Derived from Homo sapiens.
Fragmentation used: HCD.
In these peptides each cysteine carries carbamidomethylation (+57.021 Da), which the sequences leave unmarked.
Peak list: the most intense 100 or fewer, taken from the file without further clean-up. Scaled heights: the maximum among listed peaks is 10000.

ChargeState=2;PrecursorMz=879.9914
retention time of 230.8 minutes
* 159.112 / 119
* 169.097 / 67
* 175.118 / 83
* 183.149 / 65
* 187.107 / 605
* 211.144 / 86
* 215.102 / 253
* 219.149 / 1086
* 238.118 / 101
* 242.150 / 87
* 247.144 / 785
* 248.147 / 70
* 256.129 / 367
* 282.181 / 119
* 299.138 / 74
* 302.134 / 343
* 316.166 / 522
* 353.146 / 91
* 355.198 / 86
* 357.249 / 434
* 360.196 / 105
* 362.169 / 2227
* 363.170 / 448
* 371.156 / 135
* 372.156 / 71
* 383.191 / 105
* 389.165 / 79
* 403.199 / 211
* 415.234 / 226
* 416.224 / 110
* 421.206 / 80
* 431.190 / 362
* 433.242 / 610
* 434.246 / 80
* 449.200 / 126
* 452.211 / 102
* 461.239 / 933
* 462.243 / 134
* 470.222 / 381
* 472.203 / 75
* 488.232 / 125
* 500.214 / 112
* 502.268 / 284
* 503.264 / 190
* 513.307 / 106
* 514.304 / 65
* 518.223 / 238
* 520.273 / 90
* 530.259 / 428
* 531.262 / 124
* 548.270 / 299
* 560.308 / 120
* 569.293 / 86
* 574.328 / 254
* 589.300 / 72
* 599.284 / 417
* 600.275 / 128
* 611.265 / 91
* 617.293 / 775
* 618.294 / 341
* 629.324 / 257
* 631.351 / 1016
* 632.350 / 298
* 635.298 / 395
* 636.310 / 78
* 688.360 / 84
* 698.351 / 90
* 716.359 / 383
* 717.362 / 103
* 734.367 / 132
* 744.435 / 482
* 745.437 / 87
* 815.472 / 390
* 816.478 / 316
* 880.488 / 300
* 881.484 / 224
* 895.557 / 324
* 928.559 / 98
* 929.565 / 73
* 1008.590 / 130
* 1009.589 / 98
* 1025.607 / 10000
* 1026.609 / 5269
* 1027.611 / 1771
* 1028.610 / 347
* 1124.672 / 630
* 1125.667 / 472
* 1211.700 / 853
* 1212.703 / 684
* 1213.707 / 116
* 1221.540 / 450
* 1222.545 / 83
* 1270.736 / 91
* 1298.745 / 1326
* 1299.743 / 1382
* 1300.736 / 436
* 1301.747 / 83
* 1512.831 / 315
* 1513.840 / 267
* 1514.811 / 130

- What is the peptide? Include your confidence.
  FVDVSSVPLAIGLTGQR [99%]

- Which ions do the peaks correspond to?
  internal VS-CO 159.112, internal VS-H2O 169.097, y1 175.118, internal PL-CO 183.149, internal VS 187.107, internal PL 211.144, internal VD 215.102, a2 219.149, internal AIG 242.150, b2 247.144, b2 isotope 248.147, internal PLA 282.181, internal DVS 302.134, y3 360.196, b3 362.169, b3 isotope 363.170, internal DVSS 389.165, a4 433.242, a4 isotope 434.246, b4 461.239, b4 isotope 462.243, y10 2+ 513.307, a5 520.273, b5-H2O 530.259, b5-H2O isotope 531.262, b5 548.270, y5 574.328, b6-H2O 617.293, b6-H2O isotope 618.294, y6 631.351, y6 isotope 632.350, b6 635.298, b7-H2O 716.359, b7-H2O isotope 717.362, b7 734.367, y7 744.435, y7 isotope 745.437, y8 815.472, y8 isotope 816.478, y9 928.559, y9 isotope 929.565, y10-NH3 1008.590, y10-NH3 isotope 1009.589, y10 1025.607, y10 isotope 1026.609, y10 2nd isotope 1027.611, y10 3rd isotope 1028.610, y11 1124.672, y11 isotope 1125.667, y12 1211.700, y12 isotope 1212.703, y12 2nd isotope 1213.707, a13 1270.736, b13 1298.745, b13 isotope 1299.743, b13 2nd isotope 1300.736, b13 3rd isotope 1301.747, y15 1512.831, y15 isotope 1513.840